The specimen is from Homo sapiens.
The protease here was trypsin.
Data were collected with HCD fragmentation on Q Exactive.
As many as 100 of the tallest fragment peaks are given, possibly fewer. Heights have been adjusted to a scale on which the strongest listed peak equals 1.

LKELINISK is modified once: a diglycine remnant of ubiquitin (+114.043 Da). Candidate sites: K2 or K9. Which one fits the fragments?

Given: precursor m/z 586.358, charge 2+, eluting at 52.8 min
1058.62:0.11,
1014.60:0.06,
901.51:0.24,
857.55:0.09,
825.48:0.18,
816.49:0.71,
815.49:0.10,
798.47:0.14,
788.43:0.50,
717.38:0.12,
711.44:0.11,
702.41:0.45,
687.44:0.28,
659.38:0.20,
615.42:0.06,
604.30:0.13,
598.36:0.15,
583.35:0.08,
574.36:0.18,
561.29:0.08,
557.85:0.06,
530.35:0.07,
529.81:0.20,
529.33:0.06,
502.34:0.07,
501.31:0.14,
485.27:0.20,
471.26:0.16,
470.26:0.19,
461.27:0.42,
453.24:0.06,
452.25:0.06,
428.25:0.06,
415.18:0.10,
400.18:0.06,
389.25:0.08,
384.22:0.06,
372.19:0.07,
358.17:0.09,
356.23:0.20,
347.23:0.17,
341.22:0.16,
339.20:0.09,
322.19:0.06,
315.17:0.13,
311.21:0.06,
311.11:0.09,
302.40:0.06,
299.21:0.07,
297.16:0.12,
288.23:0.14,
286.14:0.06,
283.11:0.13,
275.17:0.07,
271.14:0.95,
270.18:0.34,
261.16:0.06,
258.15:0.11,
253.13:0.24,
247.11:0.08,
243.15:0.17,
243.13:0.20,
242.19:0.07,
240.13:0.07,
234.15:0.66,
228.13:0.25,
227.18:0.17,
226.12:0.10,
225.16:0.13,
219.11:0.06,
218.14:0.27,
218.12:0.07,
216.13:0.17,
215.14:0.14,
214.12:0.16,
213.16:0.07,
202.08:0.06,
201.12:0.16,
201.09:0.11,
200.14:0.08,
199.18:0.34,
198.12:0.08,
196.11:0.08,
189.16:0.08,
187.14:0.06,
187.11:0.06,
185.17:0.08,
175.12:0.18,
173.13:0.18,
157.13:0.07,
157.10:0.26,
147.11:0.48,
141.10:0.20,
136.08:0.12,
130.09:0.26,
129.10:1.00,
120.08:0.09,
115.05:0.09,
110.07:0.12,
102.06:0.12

Compatible with y1 at 147.11, y6 at 687.44 and y7 at 816.49: K2. Not compatible: K9. Site assignment: K2 (LK(gg)ELINISK).

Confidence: 99%
Matched peaks: imm. E (102.06) | y1-H2O (129.10) | y1-NH3 (130.09) | y1 (147.11) | y2-H2O (216.13) | y2 (234.15) | internal-NIS-H2O (297.16) | internal-NIS (315.17) | b2-NH3 (339.20) | internal-LIN (341.22) | y3 (347.23) | b2 (356.23) | internal-INIS (428.25) | y4 (461.27) | internal-ELIN (470.26) | b3 (485.27) | y8(2+) (529.81) | y5 (574.36) | b4 (598.36) | y6 (687.44) | b5 (711.44) | y7-H2O (798.47) | y7 (816.49) | b6 (825.48) | y8 (1058.62)